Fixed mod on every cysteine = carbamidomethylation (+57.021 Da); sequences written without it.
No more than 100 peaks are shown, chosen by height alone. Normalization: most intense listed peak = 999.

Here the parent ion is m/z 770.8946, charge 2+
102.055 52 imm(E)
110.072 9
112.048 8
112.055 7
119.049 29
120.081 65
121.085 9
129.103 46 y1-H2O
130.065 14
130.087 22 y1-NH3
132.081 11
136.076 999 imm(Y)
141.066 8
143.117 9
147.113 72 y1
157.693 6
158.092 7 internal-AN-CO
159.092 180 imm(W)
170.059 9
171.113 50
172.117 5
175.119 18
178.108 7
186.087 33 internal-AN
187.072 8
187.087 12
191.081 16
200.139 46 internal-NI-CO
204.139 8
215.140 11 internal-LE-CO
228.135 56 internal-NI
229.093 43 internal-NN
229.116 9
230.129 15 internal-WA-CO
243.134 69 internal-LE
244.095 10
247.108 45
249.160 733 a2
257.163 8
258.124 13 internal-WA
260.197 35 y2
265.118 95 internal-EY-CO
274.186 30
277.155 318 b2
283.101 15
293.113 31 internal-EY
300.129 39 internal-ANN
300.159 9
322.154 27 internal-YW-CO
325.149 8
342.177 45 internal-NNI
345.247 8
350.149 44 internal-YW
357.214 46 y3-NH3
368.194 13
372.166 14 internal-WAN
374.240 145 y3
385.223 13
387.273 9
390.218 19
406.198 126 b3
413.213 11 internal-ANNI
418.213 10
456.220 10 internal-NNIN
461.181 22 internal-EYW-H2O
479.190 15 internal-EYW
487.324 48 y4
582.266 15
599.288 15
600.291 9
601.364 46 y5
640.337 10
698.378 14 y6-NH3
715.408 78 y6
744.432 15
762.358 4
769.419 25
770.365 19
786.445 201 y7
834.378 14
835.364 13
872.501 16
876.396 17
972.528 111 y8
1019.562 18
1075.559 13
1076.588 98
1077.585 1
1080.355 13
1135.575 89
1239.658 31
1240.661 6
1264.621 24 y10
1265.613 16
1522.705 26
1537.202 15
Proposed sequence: YLEYWANNINLK
Estimated confidence: very high, 99%
Matched intensity: 80%
Backbone bonds with an ion: 10 of 11
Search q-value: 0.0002
Residues whose order the peaks leave open: Y1-L2

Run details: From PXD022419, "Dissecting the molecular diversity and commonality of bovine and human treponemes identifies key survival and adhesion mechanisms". The sample: organism: Treponema pedis; material: cell pellet. The protease used was trypsin. The experiment used Q Exactive as its mass spectrometer.